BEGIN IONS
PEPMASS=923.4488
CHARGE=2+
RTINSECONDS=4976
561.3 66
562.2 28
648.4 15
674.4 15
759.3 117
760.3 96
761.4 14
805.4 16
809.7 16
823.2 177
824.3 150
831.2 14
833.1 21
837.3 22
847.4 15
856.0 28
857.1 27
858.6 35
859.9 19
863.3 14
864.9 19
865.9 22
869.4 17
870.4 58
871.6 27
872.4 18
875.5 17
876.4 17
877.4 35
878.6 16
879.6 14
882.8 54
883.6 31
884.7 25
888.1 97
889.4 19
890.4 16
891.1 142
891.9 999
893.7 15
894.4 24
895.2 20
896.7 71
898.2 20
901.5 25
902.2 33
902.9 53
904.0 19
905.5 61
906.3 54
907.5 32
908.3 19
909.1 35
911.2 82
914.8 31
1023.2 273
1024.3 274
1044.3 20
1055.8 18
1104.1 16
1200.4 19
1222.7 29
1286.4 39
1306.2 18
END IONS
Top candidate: (+229.16)-SEDIYADPAAYVM(+15.99)R, good, 90%
Monoisotopic mass: 1844.8818 Da | Matched intensity: 15% | Bond coverage: 3 of 13 | Organism: Homo sapiens | Neutral mass: 1844.883 Da | Order taken from the database: S1-D3, I4-Y5, A6-D7, P8-R14
Peak labels: y7 at 823.2, b3 at 561.3, b5 at 837.3, b7 at 1023.2, b3 isotope at 562.2

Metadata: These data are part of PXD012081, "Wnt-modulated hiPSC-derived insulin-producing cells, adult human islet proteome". Material from Homo sapiens was analysed. The digest was prepared with trypsin. Instrument: Orbitrap Fusion (fragmentation by CID). Low-resolution MS/MS; allow 0.5 m/z on fragment masses.